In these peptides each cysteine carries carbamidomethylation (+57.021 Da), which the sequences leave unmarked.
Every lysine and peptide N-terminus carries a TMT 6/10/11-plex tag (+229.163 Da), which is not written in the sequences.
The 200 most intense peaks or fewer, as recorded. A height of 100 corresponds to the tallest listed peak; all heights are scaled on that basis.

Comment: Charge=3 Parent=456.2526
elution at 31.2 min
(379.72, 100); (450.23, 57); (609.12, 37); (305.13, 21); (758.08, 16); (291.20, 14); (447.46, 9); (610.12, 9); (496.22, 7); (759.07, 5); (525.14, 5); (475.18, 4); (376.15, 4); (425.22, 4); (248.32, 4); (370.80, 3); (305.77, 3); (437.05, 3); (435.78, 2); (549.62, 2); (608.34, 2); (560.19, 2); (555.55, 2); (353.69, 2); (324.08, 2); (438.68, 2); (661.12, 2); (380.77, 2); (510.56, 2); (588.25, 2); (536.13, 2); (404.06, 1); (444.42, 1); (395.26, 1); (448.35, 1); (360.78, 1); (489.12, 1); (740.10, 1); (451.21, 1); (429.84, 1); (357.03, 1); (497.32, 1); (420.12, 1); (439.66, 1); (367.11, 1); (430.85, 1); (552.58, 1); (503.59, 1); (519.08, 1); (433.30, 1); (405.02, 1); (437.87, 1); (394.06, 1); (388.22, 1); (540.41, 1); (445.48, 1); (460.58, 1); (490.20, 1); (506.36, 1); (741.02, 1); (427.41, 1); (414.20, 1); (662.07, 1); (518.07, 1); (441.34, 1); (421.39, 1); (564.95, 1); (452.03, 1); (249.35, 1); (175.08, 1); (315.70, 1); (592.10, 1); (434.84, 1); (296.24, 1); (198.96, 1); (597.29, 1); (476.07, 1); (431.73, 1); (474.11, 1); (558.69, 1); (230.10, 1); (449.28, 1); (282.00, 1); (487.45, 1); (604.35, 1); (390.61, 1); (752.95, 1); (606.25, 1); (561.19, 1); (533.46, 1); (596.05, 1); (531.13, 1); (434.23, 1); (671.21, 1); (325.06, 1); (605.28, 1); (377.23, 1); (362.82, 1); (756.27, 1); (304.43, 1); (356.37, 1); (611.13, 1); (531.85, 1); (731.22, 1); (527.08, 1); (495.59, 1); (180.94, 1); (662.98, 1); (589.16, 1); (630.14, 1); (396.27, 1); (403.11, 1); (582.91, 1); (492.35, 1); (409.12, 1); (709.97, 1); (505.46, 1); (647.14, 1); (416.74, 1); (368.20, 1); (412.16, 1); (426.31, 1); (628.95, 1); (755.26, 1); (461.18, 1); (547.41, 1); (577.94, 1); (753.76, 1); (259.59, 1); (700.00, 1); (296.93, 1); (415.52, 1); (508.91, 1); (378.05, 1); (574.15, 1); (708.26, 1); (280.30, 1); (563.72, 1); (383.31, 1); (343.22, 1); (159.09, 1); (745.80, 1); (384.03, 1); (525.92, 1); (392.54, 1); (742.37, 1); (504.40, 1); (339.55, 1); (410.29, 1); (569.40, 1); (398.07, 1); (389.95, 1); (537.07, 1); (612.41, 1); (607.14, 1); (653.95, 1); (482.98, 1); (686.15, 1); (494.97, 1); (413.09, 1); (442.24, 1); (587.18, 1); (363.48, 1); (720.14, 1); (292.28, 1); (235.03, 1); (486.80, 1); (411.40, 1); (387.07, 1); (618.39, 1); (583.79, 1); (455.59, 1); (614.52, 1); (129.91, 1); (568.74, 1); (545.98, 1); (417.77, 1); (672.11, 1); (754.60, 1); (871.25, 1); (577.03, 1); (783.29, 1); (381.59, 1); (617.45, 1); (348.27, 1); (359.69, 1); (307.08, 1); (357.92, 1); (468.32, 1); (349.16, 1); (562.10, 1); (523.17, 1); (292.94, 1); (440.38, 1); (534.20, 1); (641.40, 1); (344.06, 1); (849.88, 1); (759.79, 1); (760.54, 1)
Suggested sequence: HEIPTAQWR (prob. 99%)
Mods: only the fixed ones
Precursor error: +0.3 ppm
Share of listed intensity explained: 68%
Cleavages seen: 4 of 8
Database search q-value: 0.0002
From protein: Trifunctional purine biosynthetic protein adenosine-3 (Gart, Q64737)
Location: 117-125
Order taken from the database: H1-E2, A6-R9
Matched peaks: 560.19: y4 | 758.08: y6 | 379.72: y6^2+ | 496.22: b2 | 609.12: b3 | 305.13: b3^2+ | 353.69: b4^2+ | 370.80: y6-H2O^2+ | 450.23: precursor-H2O^3+ | 497.32: b2 M+1 | 561.19: y4 M+1 | 610.12: b3 M+1 | 759.07: y6 M+1

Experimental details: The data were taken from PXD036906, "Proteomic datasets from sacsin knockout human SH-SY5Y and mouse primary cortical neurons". The origin of the sample is Mus musculus. The peptides result from digestion with trypsin. Fragmentation used: CID. The fragment scans are low resolution (about ±0.5 m/z).